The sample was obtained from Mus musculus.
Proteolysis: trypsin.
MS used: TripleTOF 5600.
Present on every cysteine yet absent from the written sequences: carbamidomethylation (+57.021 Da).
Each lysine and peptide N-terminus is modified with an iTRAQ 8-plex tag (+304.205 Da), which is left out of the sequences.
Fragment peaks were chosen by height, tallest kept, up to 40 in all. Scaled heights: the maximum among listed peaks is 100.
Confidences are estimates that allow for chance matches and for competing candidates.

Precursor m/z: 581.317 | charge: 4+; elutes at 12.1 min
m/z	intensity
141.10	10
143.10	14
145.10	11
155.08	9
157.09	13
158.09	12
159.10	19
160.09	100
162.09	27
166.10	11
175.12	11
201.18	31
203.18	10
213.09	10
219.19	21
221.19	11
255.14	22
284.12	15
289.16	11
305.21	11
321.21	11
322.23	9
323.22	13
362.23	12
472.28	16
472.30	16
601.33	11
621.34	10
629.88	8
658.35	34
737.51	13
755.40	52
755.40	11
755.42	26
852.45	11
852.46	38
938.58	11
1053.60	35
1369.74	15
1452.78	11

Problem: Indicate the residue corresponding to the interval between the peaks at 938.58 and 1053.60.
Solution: Here the gap is 115.02, a match for aspartate (D) with its residue mass of 115.03.

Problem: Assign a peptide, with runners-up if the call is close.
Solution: KSNDTSQTPPGETVPR (very high)

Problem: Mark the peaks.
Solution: y1 = 175.12, y4 = 472.28, y5 = 601.33, y6 = 658.35, y7 = 755.40, y8 = 852.46, b1 = 737.51, b3 = 938.58, b4 = 1053.60, b6²⁺ = 621.34, b7 = 1369.74, y2-NH3 = 255.14, b8-H2O = 1452.78, internal PGE = 284.12, intact tag = 305.21

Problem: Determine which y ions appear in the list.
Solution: y1, y4, y5, y6, y7 and y8.

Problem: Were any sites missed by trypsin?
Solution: 1 missed: after K1.